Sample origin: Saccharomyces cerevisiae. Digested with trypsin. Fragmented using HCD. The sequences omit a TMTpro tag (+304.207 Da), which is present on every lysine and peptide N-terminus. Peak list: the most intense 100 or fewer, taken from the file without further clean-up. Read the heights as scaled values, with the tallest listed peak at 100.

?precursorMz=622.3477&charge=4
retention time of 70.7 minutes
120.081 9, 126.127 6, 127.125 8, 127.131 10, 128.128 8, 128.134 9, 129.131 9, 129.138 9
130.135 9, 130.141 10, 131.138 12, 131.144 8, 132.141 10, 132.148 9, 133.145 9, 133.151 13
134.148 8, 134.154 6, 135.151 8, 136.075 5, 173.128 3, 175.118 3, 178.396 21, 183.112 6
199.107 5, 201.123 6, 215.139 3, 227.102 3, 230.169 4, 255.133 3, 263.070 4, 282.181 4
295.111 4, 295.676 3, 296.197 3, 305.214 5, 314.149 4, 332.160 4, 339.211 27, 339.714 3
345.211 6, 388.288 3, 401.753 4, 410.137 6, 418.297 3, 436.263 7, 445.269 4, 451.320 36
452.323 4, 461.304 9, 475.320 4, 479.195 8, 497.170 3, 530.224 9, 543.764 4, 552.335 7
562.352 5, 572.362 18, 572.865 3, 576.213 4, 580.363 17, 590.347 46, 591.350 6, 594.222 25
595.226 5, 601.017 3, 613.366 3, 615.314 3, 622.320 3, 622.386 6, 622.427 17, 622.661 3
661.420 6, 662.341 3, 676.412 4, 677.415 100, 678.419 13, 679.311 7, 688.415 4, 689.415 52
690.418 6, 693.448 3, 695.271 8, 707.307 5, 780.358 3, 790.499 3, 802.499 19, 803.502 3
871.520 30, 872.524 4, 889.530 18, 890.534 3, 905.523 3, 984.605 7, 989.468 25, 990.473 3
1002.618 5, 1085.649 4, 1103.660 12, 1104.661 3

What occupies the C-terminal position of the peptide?
K, lysine.

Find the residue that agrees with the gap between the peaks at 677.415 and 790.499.
Gap: 113.084 | Match: leucine or isoleucine (L/I) | Residue mass: 113.084

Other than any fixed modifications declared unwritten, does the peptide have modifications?
Yes. Mods: oxidation on M12.

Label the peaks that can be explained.
120.081: immonium F
126.127: reporter
127.125: reporter
127.131: reporter
128.128: reporter
128.134: reporter
129.131: reporter
129.138: reporter
130.135: reporter
130.141: reporter
131.138: reporter
131.144: reporter
132.141: reporter
132.148: reporter
133.145: reporter
133.151: reporter
134.148: reporter
134.154: reporter
135.151: reporter
173.128: int. LS-CO
183.112: int. LS-H2O
199.107: int. TP
201.123: int. LS
215.139: int. LT
227.102: int. PE
263.070: int. M[+15.9949]D
295.111: int. FM[+15.9949]
305.214: cleaved tag
314.149: int. PSF-H2O
332.160: int. PSF
339.211: y3++
339.714: y3++ isotope
410.137: int. FM[+15.9949]D
451.320: y1+
452.323: y1+ isotope
461.304: b2+
479.195: int. PSFM[+15.9949]
497.170: int. SFM[+15.9949]D
562.352: a3+
580.363: y2+
590.347: b3+
591.350: b3+ isotope
594.222: int. PSFM[+15.9949]D
595.226: int. PSFM[+15.9949]D isotope
661.420: a4+
677.415: y3+
678.419: y3+ isotope
689.415: b4+
690.418: b4+ isotope
707.307: int. PSFM[+15.9949]DI
790.499: y4+
802.499: b5+
803.502: b5+ isotope
871.520: b6-H2O+
872.524: b6-H2O+ isotope
889.530: b6+
890.534: b6+ isotope
905.523: y5+
984.605: b7-H2O+
1002.618: b7+
1085.649: b8-H2O+
1103.660: b8+
1104.661: b8+ isotope

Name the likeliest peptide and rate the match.
GVEVLSLTPSFM[+15.9949]DIPEK
Posterior probability: 99%

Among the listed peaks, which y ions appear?
y1, y2, y3, y4 and y5.

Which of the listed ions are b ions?
b2, b3, b4, b5, b6, b7 and b8.

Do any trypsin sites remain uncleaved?
No, none.

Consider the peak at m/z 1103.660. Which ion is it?
What appears at m/z 1103.660 is b8+, namely the first 8 residues (GVEVLSLT), charge 1+.